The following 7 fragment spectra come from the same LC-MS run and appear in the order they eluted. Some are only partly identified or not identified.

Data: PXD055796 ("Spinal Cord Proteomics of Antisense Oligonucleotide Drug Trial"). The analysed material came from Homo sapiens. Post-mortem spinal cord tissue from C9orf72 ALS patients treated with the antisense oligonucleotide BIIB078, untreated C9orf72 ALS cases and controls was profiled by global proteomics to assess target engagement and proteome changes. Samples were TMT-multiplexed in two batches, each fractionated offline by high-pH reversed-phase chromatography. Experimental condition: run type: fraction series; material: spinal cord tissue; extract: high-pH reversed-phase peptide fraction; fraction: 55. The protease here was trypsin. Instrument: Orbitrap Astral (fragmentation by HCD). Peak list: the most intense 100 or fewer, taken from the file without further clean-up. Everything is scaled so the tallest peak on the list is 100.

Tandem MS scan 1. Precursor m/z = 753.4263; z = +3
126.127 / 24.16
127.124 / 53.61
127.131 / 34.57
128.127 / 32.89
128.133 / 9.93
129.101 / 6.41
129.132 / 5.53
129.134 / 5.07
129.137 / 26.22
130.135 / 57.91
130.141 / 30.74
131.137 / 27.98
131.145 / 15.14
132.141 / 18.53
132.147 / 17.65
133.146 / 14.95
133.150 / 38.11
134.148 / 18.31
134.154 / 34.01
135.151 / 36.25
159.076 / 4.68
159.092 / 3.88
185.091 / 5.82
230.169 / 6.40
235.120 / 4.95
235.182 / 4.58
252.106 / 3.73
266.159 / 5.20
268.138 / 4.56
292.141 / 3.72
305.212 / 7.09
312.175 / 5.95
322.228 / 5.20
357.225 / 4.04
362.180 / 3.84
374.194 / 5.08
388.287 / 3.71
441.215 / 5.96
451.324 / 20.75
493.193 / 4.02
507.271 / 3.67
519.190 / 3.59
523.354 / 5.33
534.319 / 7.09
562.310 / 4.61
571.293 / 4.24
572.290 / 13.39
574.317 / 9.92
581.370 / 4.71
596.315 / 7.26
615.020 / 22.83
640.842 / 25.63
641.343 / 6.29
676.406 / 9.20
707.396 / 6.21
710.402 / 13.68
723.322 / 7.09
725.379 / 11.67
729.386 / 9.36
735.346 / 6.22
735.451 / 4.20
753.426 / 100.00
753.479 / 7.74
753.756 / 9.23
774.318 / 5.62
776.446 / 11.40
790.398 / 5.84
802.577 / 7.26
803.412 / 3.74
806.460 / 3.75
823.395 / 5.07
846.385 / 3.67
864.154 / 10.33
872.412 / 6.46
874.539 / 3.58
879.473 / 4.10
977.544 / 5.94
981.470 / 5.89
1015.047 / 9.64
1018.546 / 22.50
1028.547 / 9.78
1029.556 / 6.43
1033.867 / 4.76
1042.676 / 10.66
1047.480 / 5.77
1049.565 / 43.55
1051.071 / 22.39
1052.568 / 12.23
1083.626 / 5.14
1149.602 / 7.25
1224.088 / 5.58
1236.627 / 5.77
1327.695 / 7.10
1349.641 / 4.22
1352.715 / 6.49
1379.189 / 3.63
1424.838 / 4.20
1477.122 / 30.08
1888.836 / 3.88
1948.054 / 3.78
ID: no confident match

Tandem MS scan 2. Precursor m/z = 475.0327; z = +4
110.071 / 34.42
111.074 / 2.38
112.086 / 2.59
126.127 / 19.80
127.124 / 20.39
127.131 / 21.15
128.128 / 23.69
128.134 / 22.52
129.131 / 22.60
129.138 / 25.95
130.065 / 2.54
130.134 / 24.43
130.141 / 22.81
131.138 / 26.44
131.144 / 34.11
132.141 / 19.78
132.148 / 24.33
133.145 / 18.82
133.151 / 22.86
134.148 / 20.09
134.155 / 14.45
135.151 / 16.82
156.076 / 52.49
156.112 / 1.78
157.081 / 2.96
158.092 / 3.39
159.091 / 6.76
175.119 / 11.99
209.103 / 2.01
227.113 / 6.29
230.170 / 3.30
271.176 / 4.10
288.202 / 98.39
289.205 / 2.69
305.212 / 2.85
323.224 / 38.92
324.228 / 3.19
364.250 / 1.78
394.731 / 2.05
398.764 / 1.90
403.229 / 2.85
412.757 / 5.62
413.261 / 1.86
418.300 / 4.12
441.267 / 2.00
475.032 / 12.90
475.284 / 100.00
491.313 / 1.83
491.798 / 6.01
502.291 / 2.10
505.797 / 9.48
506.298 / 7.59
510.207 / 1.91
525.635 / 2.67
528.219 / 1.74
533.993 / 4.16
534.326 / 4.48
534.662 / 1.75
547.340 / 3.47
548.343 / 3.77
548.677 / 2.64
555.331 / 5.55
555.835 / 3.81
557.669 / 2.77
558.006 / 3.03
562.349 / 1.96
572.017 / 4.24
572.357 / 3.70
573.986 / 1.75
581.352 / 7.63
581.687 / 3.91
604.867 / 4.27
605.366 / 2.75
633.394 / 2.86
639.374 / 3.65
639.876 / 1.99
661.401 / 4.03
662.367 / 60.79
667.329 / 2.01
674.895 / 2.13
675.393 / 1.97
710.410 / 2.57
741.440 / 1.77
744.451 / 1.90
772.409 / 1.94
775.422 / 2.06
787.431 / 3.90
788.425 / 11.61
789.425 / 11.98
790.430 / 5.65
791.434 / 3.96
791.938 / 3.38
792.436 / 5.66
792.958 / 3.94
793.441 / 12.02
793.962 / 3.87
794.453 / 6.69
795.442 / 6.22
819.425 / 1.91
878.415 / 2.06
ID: (+304.21)-DLEAALRSHRRLR, 0.30
Annotated peaks: 175.12 y1 | 288.20 y2 | 412.76 y6²⁺ | 547.34 y8²⁺ | 662.37 b3 | 158.09 y1-NH3 | 271.18 y2-NH3 | 475.03 precursor⁴⁺ | 110.07 imm. H | 112.09 imm. R-NH3 | 305.21 intact tag | 126.13 tag reporter | 127.12 tag reporter | 127.13 tag reporter | 128.13 tag reporter | 128.13 tag reporter | 129.13 tag reporter | 129.14 tag reporter | 130.13 tag reporter | 130.14 tag reporter | 131.14 tag reporter | 131.14 tag reporter | 132.14 tag reporter | 132.15 tag reporter | 133.15 tag reporter | 133.15 tag reporter | 134.15 tag reporter | 134.16 tag reporter | 135.15 tag reporter | 111.07 imm. H+i | 289.21 y2+i | 413.26 y6²⁺+i

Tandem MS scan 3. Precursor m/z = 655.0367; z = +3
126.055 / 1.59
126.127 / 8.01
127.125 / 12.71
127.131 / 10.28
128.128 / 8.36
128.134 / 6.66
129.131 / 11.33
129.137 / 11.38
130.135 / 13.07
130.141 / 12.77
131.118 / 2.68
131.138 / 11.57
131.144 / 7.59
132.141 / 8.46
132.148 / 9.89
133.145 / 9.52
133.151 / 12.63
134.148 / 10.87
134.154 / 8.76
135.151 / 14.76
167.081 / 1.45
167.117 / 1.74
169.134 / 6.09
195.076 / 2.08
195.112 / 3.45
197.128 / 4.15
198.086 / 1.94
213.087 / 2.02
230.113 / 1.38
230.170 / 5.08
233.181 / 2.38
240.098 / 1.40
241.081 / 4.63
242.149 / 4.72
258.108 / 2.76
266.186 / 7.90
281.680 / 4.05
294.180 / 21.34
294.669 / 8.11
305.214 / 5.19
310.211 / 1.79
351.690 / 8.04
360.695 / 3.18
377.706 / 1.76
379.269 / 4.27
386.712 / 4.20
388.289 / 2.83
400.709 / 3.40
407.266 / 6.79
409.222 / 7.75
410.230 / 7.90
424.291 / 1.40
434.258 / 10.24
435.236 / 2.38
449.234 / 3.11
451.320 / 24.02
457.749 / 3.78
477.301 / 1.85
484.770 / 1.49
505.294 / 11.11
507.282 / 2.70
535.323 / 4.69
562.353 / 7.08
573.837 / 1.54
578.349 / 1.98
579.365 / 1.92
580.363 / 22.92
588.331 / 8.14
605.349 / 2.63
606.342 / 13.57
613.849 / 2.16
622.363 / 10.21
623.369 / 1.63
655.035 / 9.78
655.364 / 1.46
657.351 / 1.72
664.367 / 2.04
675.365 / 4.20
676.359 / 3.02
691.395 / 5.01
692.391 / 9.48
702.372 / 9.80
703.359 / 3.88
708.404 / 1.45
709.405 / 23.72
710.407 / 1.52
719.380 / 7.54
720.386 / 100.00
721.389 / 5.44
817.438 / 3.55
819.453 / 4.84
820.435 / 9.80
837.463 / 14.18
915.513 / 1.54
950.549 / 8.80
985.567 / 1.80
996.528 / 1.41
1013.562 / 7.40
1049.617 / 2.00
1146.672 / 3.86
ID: not identified

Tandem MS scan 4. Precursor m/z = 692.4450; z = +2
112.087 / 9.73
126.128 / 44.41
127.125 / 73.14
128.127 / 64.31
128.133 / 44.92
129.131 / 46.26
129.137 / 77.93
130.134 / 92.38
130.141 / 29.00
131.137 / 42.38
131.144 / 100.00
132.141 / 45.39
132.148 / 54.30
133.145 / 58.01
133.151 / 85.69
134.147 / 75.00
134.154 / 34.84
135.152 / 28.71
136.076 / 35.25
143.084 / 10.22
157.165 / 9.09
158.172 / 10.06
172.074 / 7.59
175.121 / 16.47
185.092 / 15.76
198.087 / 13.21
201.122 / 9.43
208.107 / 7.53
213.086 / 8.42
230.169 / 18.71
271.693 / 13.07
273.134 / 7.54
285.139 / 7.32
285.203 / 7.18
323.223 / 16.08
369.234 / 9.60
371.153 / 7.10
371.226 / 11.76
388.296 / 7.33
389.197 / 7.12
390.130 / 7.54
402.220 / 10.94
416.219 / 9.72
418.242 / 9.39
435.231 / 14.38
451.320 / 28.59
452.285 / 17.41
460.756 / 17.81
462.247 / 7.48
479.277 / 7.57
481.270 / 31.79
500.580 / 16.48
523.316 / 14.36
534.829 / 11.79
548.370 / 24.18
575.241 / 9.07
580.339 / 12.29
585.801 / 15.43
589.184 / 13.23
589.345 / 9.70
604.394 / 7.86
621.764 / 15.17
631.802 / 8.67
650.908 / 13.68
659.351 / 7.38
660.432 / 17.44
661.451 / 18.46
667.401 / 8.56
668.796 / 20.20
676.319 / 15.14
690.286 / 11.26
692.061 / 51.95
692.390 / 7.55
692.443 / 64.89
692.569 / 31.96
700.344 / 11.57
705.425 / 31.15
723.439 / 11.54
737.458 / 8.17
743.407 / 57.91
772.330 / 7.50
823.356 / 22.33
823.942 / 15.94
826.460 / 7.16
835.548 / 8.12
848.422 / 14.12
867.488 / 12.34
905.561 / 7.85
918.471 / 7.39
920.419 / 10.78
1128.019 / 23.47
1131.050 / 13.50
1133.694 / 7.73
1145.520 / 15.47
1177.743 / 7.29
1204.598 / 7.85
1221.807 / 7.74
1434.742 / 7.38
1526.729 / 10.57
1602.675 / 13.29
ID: (+304.21)-FAISLPK(+304.21), 0.45
Annotated peaks: 451.32 y1 | 548.37 y2 | 661.45 y3 | 452.29 b1 | 523.32 b2 | 723.44 b4 | 705.43 b4-H2O | 692.44 precursor²⁺ | 126.13 tag reporter | 127.13 tag reporter | 128.13 tag reporter | 128.13 tag reporter | 129.13 tag reporter | 129.14 tag reporter | 130.13 tag reporter | 130.14 tag reporter | 131.14 tag reporter | 131.14 tag reporter | 132.14 tag reporter | 132.15 tag reporter | 133.15 tag reporter | 133.15 tag reporter | 134.15 tag reporter | 134.15 tag reporter | 135.15 tag reporter

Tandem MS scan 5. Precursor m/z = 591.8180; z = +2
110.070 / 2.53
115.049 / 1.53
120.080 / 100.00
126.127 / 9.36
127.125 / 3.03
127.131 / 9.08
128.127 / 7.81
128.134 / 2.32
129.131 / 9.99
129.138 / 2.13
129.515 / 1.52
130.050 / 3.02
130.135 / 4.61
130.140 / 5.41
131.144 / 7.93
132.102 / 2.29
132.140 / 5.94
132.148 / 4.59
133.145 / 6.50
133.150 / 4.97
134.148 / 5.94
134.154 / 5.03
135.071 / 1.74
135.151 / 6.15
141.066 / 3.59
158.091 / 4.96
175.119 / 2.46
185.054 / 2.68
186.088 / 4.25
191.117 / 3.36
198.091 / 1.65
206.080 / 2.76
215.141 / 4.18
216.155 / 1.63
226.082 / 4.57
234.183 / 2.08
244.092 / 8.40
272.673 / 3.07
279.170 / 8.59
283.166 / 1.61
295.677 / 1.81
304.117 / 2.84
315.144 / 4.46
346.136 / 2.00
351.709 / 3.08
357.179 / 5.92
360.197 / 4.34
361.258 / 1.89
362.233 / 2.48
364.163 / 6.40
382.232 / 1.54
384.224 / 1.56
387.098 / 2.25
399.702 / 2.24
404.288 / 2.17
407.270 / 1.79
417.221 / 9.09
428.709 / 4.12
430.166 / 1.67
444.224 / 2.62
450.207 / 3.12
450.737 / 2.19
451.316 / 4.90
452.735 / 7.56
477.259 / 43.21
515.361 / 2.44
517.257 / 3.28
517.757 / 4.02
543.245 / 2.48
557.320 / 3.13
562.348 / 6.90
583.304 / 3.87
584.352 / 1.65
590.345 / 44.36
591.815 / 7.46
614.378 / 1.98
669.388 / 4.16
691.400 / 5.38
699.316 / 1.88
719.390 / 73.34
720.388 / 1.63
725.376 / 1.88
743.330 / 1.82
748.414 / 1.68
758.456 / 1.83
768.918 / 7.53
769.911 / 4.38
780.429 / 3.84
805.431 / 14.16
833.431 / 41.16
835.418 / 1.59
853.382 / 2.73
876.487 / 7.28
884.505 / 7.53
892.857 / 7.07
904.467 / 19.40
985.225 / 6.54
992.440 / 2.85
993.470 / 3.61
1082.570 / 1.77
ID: no peptide assigned

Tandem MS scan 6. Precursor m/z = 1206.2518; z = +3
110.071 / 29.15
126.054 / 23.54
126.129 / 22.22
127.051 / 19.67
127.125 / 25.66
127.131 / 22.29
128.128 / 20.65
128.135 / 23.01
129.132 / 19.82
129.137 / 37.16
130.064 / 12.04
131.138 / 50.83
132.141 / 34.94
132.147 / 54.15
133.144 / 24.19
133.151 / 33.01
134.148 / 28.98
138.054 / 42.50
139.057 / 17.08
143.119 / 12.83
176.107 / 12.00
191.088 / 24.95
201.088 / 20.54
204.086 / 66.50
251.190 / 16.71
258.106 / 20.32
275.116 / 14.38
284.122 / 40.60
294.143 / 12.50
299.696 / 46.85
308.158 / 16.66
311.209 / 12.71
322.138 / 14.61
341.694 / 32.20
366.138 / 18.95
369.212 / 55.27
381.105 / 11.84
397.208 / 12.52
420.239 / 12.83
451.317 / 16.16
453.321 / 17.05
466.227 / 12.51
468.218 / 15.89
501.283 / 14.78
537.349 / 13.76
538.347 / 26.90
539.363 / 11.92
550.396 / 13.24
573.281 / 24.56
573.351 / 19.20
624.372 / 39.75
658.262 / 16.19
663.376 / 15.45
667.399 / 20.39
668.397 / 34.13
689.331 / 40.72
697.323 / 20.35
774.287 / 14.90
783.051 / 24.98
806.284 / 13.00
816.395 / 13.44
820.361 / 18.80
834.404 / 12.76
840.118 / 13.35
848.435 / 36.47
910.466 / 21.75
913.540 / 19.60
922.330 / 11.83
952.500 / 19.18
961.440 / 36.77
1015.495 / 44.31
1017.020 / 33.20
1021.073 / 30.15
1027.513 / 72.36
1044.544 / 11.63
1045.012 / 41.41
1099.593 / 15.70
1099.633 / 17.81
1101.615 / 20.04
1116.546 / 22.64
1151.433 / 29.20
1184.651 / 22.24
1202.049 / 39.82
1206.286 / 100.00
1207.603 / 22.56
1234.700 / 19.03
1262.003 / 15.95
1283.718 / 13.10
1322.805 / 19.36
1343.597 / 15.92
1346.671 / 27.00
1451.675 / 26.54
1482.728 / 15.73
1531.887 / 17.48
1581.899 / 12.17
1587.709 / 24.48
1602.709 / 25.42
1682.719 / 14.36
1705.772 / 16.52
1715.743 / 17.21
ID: none found

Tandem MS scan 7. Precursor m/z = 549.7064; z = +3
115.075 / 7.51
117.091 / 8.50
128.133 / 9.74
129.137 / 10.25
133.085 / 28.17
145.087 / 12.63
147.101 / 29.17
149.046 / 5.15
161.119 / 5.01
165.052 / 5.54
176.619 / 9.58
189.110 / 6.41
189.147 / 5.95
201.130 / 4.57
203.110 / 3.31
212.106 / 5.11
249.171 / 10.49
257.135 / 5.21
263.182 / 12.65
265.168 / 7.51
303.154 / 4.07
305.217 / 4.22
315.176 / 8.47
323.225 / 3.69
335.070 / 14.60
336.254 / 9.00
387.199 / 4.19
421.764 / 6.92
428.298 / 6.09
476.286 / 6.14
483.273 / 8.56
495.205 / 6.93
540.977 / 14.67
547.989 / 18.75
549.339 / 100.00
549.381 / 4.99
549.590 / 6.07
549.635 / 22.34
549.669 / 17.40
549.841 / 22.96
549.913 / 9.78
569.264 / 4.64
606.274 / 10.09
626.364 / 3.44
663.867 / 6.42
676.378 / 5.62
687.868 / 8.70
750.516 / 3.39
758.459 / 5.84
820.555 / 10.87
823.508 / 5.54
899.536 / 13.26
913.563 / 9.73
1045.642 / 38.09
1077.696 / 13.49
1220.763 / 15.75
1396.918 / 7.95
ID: no peptide assigned